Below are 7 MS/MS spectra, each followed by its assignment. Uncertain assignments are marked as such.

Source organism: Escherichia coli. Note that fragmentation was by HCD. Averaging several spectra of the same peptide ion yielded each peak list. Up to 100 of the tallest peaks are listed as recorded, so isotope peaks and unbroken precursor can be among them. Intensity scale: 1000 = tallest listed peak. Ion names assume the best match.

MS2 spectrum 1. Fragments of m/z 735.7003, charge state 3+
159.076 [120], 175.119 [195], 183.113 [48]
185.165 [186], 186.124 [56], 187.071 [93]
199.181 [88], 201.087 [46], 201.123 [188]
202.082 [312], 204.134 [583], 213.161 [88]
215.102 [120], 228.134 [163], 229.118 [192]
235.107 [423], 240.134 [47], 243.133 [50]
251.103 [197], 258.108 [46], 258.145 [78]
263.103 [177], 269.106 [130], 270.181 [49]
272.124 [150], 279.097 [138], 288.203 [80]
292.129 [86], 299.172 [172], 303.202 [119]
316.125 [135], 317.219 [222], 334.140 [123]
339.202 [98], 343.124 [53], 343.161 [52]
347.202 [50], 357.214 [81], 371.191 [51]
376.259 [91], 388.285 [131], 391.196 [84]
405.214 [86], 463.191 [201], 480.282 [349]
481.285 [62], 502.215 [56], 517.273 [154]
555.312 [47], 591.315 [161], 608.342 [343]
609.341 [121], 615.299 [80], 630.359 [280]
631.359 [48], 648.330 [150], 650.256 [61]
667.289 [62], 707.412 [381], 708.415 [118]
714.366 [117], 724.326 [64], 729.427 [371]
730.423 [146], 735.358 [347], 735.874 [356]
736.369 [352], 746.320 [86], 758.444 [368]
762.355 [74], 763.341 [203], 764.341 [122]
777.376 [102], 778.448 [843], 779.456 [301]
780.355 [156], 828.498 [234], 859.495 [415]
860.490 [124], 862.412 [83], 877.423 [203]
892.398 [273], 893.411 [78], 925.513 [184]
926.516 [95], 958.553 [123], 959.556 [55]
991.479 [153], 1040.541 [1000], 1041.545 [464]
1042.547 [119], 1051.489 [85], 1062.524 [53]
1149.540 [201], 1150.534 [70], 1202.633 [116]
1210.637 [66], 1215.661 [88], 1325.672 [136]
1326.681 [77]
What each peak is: y2-H2O = 186.124, b2 = 202.082, y2 = 204.134, internal GLV = 270.181, internal VDG = 272.124, internal AVQ = 299.172, y3 = 317.219, internal N[+0.9840]FA = 334.140, internal VQY = 391.196, internal QYL = 405.214, y4 = 480.282, y4 iso1 = 481.285, y5-NH3 = 591.315, y5 = 608.342, y5 iso1 = 609.341, b6-H2O = 650.256, y6 = 707.412, y6 iso1 = 708.415, b7-H2O = 763.341, b7-H2O iso1 = 764.341, y7 = 778.448, y7 iso1 = 779.456, b8-H2O = 862.412, y8 = 925.513, y8 iso1 = 926.516, y9 = 1040.541, y9 iso1 = 1041.545, y9 iso2 = 1042.547, y11 = 1210.637, y12 = 1325.672, y12 iso1 = 1326.681
Sequence: NSN[+0.9840]FFGLVDGLN[+0.9840]FAVQYLGK (prob. 0.80); or N[+0.9840]SNFFGLVDGLN[+0.9840]FAVQYLGK (prob. 0.20)
Localization is not certain.
Source protein: Outer membrane porin F (ompF, P02931)

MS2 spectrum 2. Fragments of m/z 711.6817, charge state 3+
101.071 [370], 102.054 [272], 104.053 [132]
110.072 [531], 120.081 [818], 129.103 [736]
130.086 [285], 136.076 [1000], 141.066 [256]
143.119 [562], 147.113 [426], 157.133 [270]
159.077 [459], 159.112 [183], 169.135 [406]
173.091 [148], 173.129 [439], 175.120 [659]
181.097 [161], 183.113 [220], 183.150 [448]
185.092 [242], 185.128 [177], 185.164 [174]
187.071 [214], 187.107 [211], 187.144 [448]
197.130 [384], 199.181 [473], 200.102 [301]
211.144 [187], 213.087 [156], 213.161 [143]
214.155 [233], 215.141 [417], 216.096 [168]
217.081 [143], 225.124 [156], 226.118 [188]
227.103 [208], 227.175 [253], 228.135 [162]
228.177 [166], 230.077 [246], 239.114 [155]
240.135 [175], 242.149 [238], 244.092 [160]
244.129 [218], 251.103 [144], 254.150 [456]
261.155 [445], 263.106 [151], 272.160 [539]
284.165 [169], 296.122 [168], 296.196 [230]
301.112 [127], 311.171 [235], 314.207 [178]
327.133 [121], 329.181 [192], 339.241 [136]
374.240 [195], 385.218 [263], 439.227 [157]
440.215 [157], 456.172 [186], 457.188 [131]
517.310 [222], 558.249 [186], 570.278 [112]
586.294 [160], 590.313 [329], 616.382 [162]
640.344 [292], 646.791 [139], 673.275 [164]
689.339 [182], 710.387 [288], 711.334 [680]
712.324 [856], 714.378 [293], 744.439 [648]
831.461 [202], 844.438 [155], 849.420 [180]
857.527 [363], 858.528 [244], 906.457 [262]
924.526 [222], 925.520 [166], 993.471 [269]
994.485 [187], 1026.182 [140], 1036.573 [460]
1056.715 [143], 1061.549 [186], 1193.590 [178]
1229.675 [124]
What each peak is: imm Q = 101.071, imm E = 102.054, y1-H2O = 129.103, y1-NH3 = 130.086, y1 = 147.113, a2 = 159.077, b2 = 187.071, y2-NH3 = 244.129, y2 = 261.155, b3 = 301.112, y3 = 374.240, y5 = 590.313, b7 = 673.275, y8 = 831.461, y10 = 1061.549
Sequence: N[+0.9840]ANDGISVAQTTEGALSEINK (prob. 0.80); or NAN[+0.9840]DGISVAQTTEGALSEINK (prob. 0.10)
Localization is not certain.

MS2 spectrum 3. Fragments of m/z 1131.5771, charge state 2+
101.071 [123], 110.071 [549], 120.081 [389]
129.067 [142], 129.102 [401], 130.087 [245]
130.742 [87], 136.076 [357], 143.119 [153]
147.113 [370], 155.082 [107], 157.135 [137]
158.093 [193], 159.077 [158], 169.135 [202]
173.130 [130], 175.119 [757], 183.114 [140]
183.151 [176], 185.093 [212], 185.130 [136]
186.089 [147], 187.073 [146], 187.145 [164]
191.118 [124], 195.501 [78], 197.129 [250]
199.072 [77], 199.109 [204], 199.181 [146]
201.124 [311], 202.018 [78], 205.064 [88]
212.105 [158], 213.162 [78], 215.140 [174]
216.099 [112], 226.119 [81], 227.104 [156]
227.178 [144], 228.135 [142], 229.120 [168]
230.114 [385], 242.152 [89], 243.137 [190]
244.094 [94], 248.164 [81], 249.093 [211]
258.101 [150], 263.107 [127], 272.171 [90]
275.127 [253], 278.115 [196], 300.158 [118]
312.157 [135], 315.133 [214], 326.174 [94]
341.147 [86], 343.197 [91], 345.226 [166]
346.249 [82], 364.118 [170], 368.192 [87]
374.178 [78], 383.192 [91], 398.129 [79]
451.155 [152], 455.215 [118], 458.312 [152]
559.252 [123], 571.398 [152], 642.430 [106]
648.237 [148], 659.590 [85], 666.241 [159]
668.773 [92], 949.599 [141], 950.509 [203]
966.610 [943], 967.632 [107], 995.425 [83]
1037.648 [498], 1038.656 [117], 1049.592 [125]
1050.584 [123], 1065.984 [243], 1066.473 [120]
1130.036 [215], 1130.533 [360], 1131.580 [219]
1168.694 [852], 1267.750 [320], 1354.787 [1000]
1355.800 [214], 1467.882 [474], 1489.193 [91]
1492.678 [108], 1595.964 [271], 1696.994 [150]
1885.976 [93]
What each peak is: imm Q = 101.071, y1-NH3 = 158.093, y1 = 175.119, b2-CH4SO = 185.093, internal VGA = 228.135, b2 = 249.093, internal TQL = 343.197, y3 = 345.226, b3 = 364.118, b4 = 451.155, y4 = 458.312, y5 = 571.398, y6 = 642.430, y10-NH3 = 949.599, y10 = 966.610, b9 = 995.425, y11 = 1037.648, y11 iso1 = 1038.656, p^2 = 1131.580, y12 = 1168.694, y13 = 1267.750, y14 = 1354.787, y14 iso1 = 1355.800, y15 = 1467.882, b14 = 1492.678, y16 = 1595.964, y17 = 1696.994
Sequence: M[+15.9949]TDSN[+0.9840]TQLSVMAPVGAALLGLR (prob. 0.99)
PTMs: oxidation on M1 and deamidation on N5 | Bond coverage: 17 of 21 | Source protein: Regulator of nucleoside diphosphate kinase (rnk, P0AFW4)

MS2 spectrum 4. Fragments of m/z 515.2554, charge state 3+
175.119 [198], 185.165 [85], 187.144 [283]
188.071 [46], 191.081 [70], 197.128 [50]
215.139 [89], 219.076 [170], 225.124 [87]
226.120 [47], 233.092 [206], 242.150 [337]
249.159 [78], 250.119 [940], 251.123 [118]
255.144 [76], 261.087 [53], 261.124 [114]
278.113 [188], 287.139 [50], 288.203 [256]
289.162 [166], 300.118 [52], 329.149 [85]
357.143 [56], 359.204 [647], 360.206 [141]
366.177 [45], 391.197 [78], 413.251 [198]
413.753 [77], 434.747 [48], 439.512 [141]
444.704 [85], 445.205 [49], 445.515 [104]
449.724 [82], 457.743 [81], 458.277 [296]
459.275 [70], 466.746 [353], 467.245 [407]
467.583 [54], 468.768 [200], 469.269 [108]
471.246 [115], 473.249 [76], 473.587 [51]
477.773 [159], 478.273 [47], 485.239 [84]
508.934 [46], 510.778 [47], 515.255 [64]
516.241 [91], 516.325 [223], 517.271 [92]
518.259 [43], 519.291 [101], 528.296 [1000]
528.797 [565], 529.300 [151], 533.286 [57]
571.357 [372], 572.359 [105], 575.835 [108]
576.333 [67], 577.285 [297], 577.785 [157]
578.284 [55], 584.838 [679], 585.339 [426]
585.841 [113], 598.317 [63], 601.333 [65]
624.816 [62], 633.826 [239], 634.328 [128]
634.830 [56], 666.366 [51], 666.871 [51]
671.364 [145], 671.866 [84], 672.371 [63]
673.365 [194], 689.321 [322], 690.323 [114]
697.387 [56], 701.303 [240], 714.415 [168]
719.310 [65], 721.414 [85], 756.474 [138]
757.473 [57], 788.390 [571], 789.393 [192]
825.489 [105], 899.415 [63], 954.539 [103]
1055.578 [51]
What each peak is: y1 = 175.119, internal IT-CO = 187.144, internal VP = 197.128, internal IT = 215.139, a2 = 250.119, a2 iso1 = 251.123, b2-NH3 = 261.087, b2 = 278.113, y3 = 359.204, y3 iso1 = 360.206, b3 = 391.197, y8-H3PO4^2 = 413.251, y8-H3PO4^2 iso1 = 413.753, y4 = 458.277, y4 iso1 = 459.275, y9-H3PO4^2 = 477.773, y9-H3PO4^2 iso1 = 478.273, p^3 = 515.255, y10-H3PO4^2 = 528.296, y10-H3PO4^2 iso1 = 528.797, y10-H3PO4^2 iso2 = 529.300, y5 = 571.357, y5 iso1 = 572.359, y10^2 = 577.285, y10^2 iso1 = 577.785, y10^2 iso2 = 578.284, y11-H3PO4^2 = 584.838, y11-H3PO4^2 iso1 = 585.339, y11-H3PO4^2 iso2 = 585.841, y11-H2O^2 = 624.816, y11^2 = 633.826, y11^2 iso1 = 634.328, y11^2 iso2 = 634.830, y12-H3PO4^2 = 666.366, y12-H3PO4^2 iso1 = 666.871, y7 = 756.474, y7 iso1 = 757.473, y8-H3PO4 = 825.489, y9-H3PO4 = 954.539, y10-H3PO4 = 1055.578
Sequence: NYITES[+79.9663]GKIVPSR (prob. 0.99)
PTMs: phosphorylation on S6 | Bond coverage: 7 of 12 | Source protein: Small ribosomal subunit protein bS18 (rpsR, P0A7T7)

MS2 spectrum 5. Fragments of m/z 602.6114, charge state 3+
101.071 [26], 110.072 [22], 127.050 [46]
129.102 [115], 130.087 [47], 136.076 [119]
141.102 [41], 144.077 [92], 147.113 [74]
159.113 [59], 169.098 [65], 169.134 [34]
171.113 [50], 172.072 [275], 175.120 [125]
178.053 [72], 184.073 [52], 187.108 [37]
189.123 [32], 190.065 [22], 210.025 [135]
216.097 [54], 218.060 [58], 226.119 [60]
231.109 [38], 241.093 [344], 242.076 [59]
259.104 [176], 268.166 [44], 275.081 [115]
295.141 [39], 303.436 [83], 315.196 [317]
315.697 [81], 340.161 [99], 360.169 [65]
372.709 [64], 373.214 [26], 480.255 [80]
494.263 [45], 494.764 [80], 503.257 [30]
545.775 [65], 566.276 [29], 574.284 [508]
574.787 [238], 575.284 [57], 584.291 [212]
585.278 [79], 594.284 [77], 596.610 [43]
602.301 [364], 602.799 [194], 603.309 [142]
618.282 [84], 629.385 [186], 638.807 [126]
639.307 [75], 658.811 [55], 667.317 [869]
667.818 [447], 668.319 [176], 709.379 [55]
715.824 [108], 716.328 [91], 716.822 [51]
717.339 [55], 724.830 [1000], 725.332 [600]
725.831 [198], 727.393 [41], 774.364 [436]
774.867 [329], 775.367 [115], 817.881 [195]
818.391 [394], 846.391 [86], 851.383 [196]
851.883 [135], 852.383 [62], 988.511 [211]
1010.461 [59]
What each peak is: a2 = 144.077, internal SV-CO = 159.113, internal SV-H2O = 169.098, b2 = 172.072, y1 = 175.120, internal SV = 187.108, internal TN = 216.097, a3 = 231.109, b3-H2O = 241.093, b3-NH3 = 242.076, b3 = 259.104, y6^2 = 315.196, y6^2 iso1 = 315.697, b4-H2O = 340.161, y7^2 = 372.709, y7^2 iso1 = 373.214, y9^2 = 480.255, y10^2 = 545.775, y11^2 = 574.284, y11^2 iso1 = 574.787, y11^2 iso2 = 575.284, p-H2O^3 = 596.610, y6 = 629.385, y12^2 = 638.807, y12^2 iso1 = 639.307, y13-NH3^2 = 658.811, y13^2 = 667.317, y13^2 iso1 = 667.818, y13^2 iso2 = 668.319, y14-H2O^2 = 715.824, y14-H2O^2 iso1 = 716.328, y14-H2O^2 iso2 = 716.822, y14^2 = 724.830, y14^2 iso1 = 725.332, y14^2 iso2 = 725.831, y15^2 = 774.364, y15^2 iso1 = 774.867, y15^2 iso2 = 775.367, y16^2 = 817.881, y17^2 = 846.391
Sequence: NGSVDGEGMTNN[+0.9840]GRGALR (prob. 0.99)
PTMs: deamidation on N12 | Bond coverage: 12 of 17

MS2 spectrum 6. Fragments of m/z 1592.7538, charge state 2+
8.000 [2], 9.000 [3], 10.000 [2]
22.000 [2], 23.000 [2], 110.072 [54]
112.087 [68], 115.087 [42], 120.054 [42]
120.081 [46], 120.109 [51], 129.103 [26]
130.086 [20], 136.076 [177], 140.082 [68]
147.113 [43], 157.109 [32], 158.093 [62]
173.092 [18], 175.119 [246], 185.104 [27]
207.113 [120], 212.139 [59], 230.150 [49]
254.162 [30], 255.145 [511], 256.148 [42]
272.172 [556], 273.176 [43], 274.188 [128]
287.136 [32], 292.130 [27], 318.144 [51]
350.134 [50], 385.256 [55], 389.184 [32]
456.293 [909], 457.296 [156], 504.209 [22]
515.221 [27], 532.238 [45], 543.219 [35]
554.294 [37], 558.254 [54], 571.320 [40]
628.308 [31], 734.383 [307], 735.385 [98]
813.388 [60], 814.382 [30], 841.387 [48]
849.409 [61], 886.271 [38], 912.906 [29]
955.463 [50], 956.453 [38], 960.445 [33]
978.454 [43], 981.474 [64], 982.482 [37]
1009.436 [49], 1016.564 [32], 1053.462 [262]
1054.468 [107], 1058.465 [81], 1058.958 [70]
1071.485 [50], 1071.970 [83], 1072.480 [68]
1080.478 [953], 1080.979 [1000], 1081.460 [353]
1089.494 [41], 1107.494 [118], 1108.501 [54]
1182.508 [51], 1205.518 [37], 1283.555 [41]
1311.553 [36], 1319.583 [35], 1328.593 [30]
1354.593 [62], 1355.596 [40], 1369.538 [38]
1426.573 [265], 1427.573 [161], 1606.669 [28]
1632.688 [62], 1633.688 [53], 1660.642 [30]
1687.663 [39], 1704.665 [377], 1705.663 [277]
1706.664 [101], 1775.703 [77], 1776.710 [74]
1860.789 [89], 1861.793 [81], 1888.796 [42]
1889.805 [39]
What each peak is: imm R-NH3 = 112.087, imm Y = 136.076, y1-H2O = 157.109, y1-NH3 = 158.093, internal TA = 173.092, y1 = 175.119, y2-H2O = 254.162, y2-NH3 = 255.145, y2-NH3 iso1 = 256.148, y2 = 272.172, y2 iso1 = 273.176, internal TAN = 287.136, internal YDA = 350.134, y3 = 385.256, y4 = 456.293, y4 iso1 = 457.296, y5-NH3 = 554.294, y5 = 571.320, y6 = 734.383, y6 iso1 = 735.385, y7 = 849.409, y8-H2O = 960.445, y8 = 978.454, y9-H2O = 1089.494, y9 = 1107.494, y9 iso1 = 1108.501, y11 = 1319.583
Sequence: M[+15.9949]RQKGAVPYAYTANLGQPDEEDYDAIPR (prob. 0.90)
PTMs: oxidation on M1 | Bond coverage: 10 of 27 | Source protein: Argininosuccinate synthase (argG, P0A6E4)

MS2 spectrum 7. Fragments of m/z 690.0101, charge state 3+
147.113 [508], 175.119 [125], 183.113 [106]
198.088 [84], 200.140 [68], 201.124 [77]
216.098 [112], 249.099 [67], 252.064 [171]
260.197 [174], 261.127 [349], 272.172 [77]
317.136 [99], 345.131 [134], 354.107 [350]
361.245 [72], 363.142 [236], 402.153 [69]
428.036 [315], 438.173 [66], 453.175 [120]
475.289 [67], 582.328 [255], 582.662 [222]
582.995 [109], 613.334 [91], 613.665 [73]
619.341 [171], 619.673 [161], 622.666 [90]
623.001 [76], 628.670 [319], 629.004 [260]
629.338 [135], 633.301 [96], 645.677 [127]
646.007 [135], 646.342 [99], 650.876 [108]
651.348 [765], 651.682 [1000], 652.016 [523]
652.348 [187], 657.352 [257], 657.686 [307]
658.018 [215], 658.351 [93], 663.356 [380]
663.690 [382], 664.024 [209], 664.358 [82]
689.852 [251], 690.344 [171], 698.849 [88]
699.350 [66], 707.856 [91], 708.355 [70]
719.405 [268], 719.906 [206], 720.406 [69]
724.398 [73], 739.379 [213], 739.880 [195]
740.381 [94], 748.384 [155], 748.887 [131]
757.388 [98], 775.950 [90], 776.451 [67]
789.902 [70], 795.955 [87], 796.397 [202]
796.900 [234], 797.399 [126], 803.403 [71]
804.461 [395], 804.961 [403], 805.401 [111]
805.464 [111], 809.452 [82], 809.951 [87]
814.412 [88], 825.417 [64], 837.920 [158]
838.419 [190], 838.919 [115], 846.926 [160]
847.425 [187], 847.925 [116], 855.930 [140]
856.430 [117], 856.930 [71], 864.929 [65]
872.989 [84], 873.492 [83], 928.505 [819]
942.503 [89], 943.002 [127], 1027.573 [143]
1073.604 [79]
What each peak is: y1 = 147.113, a2 = 216.098, y2 = 260.197, y3 = 361.245, b3-H2O = 363.142, b4 = 438.173, y4 = 475.289, p-H3PO4^3 = 657.352, p-H3PO4^3 iso1 = 657.686, p-H3PO4^3 iso2 = 658.018, p-H3PO4^3 iso3 = 658.351, b13-H3PO4^2 = 698.849, b13-H3PO4^2 iso1 = 699.350, b14-H3PO4^2 = 748.384, b14-H3PO4^2 iso1 = 748.887, b15-H3PO4^2 = 805.401, b16-H3PO4^2 = 855.930, b16-H3PO4^2 iso1 = 856.430, b16-H3PO4^2 iso2 = 856.930, y17-H3PO4^2 = 928.505
Sequence: NEHGLHARPGT[+79.9663]MLVNTIK (prob. 0.99)
PTMs: phosphorylation on T11 | Bond coverage: 5 of 17 | Source protein: Multiphosphoryl transfer protein (fruB, P69811)